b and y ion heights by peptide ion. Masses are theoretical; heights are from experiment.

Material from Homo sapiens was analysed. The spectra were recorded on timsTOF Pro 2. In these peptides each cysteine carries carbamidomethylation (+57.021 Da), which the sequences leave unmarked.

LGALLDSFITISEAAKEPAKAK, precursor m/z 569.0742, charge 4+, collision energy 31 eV
218.150	51	y2
242.150	66	b3
346.245	37	y3
355.234	53	b4
386.240	33	y7++
457.277	39	y9++
468.318	32	b5
514.335	22	y5
521.798	49	y10++
565.314	70	y11++
583.345	28	b6
621.856	53	y12++
643.377	31	y6
670.377	36	b7
672.380	100	y13++
728.922	60	y14++
771.472	64	y7
802.456	84	y15++
817.445	22	b8
842.509	95	y8
845.972	31	y16++
903.486	68	y17++
913.547	9	y9
1016.570	20	y19++
1031.577	41	b10
1042.589	20	y10
1129.621	27	y11
1242.705	26	y12
1343.753	31	y13

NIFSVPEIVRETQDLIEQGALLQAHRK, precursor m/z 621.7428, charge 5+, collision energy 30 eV
433.272	70	y7++
440.273	45	y3
462.235	29	b4
497.301	62	y9++
511.310	36	y4
561.331	52	y10++
578.330	65	b10++
625.852	100	y11++
639.369	38	y5
658.356	73	b6
682.394	45	y12++
693.375	52	b12++
738.936	72	y13++
752.453	32	y6
787.398	39	b7
814.918	58	b14++
865.537	54	y7
936.574	59	y8
993.595	45	y9
1121.654	24	y10

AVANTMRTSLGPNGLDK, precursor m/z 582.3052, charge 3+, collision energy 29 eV
242.150	7	b3
262.140	11	y2
322.174	12	y6++
350.685	10	y7++
375.224	7	y3
432.245	11	y4
457.241	6	b5
466.735	15	b9++
546.288	5	y5
579.317	13	y11++
588.281	6	b6
643.341	18	y6
644.838	12	y12++
695.361	15	y13++
700.362	20	y7
742.388	8	b15++
744.382	8	b7
752.383	8	y14++
787.901	100	y15++
813.446	8	y8
837.436	11	y16++
845.430	1	b8
900.479	7	y9
932.462	5	b9
1001.526	3	y10
1045.546	6	b10
1102.567	7	b11

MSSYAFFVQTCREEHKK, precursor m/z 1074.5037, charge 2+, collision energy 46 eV
412.267	100	y3
687.281	47	b6
826.453	46	y6
1215.590	72	y9
1314.658	52	y10
1608.795	17	y12

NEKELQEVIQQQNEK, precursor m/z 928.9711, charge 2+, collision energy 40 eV
372.188	100	b3
390.198	56	y3
501.230	32	b4
614.314	31	b5
646.315	60	y5
742.373	67	b6
774.374	52	y6
871.416	48	b7
887.458	65	y7
970.484	52	b8
986.527	63	y8
1083.568	44	b9
1115.569	33	y9
1211.627	48	b10
1243.628	42	y10
1356.712	7	y11

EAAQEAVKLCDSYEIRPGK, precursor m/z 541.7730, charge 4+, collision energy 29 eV
229.148	20	y4++
272.124	45	b3
285.690	61	y5++
301.187	39	y3
350.211	67	y6++
431.743	32	y7++
457.288	60	y4
475.259	100	y8++
532.772	44	y9++
570.372	29	y5
600.262	7	b6
608.287	24	b11++
612.788	48	y10++
669.330	48	y11++
699.331	13	b7
699.415	58	y6
733.377	38	y12++
782.911	44	y13++
818.430	61	y14++
854.398	12	b15++
862.478	51	y7
882.951	23	y15++
946.980	27	y16++
949.510	36	y8
982.499	12	y17++
1009.486	21	b18++
1064.537	22	y9
1224.568	9	y10
1337.652	31	y11

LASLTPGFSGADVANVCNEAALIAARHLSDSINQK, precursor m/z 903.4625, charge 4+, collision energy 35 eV
486.292	20	b5
583.345	3	b6
589.330	30	y5
787.435	28	b8
874.467	3	b9
904.473	100	y8
1056.037	25	y19++
1105.571	25	y20++
1198.111	29	y22++
1369.188	17	y26++

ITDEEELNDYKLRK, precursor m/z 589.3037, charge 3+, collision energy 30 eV
215.139	35	b2
303.214	48	y2
411.745	44	y6++
416.298	42	y3
459.209	41	b4
468.767	22	y7++
525.309	7	y8++
544.393	41	y4
588.251	34	b5
589.830	27	y9++
654.351	53	y10++
707.456	50	y5
718.873	70	y11++
776.386	100	y12++
810.399	22	b13++
822.483	38	y6
826.910	62	y13++
936.526	32	y7
1049.610	22	y8
1178.653	18	y9
1307.695	3	y10

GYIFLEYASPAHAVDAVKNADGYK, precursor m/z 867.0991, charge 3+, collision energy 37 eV
334.176	53	b3
481.245	53	b4
483.256	67	y9++
594.329	40	b5
723.371	38	b6
778.397	75	y15++
795.400	42	y7
821.913	100	y16++
853.415	53	b16++
857.431	79	y17++
886.435	81	b7
894.468	48	y8
938.963	81	y18++
1060.026	70	y20++
1080.532	76	y10
1133.561	79	y21++
1145.561	29	b22++
1190.103	64	y22++

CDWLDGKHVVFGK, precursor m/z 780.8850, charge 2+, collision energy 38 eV
147.113	4	y1
276.065	86	b2
351.203	100	y3
450.271	55	y4
462.144	68	b3
575.228	22	b4
686.398	33	y6
690.255	40	b5
747.277	39	b6
871.515	25	y8
875.372	39	b7
986.542	41	y9
1099.626	19	y10
1111.499	45	b9
1357.636	29	b11

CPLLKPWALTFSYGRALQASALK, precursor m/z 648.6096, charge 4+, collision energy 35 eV
258.091	47	b2
371.175	55	b3
418.266	26	y4
484.259	72	b4
489.303	17	y5
507.806	45	y10++
540.307	34	b9++
589.338	78	y11++
632.854	57	y12++
706.388	69	y13++
730.446	21	y7
756.912	100	y14++
801.483	18	y8
813.454	57	y15++
848.973	25	y16++
895.486	20	b7
942.012	33	y17++
966.523	37	b8
990.539	37	y18++
1014.605	52	y10
1052.064	31	b18++
1054.586	36	y19++
1079.607	34	b9
1177.669	23	y11
1512.817	3	y14